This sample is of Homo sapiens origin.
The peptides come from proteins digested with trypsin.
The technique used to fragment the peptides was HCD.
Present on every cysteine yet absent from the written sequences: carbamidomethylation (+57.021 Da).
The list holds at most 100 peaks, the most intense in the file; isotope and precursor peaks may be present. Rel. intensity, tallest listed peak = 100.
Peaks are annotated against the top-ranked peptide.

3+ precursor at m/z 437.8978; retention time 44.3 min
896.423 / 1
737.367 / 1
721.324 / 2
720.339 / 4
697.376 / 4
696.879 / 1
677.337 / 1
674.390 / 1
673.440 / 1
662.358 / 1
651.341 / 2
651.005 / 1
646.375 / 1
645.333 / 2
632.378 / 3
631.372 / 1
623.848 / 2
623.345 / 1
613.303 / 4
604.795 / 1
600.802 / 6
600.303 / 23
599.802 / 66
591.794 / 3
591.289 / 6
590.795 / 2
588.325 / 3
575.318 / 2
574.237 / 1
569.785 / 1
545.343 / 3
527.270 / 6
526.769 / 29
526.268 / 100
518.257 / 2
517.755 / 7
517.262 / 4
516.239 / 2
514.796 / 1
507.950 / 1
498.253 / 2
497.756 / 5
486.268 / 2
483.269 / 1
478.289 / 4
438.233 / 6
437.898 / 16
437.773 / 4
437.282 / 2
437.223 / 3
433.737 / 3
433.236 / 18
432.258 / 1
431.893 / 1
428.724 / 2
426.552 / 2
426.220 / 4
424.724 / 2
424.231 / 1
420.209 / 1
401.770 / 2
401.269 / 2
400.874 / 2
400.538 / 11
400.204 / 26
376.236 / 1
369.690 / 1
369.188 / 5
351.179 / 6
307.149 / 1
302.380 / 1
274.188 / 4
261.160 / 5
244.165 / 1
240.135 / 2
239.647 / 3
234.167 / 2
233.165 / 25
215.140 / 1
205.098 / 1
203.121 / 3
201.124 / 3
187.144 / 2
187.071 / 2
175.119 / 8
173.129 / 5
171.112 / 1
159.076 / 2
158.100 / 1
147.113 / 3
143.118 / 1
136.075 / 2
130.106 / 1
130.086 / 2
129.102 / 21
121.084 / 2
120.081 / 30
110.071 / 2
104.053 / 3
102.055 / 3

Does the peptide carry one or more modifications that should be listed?
No.

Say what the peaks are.
y1 +R 175.12 | y3 +RF 478.29 | y3++ 239.65 | y6 +GSD 737.37 | y6++ 369.19 | y7++ +K 433.24 | y8++ +E 497.76 | y9++ +G 526.27 | y9+++ 351.18 | y10++ +F 599.80 | y10+++ 400.20 | b2 +LF 261.16 | b5 +GEK 575.32 | y6-NH3 720.34 | y7-H2O++ 424.23 | y7-NH3++ 424.72 | y9-H2O++ 517.26 | y9-NH3++ 517.76 | y10-H2O++ 590.80 | y10-NH3++ 591.29 | a2 233.17 | precursor-H2O+++ 431.89 | precursor+++ 437.90 | int. GE-CO 159.08 | int. GE 187.07 | int. FG 205.10 | Imm-E 102.06 | Imm-F 120.08 | Imm-F iso1 121.08 | a2 iso1 234.17 | y6++ iso1 369.69 | y10+++ iso1 400.54 | y10+++ iso2 400.87 | y7++ iso1 433.74 | precursor+++ iso1 438.23 | y9-NH3++ iso1 518.26 | y9++ iso1 526.77 | y9++ iso2 527.27 | y10-NH3++ iso1 591.79 | y10++ iso1 600.30 | y10++ iso2 600.80

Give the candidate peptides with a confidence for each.
- LFGEKGSDRFR (99%)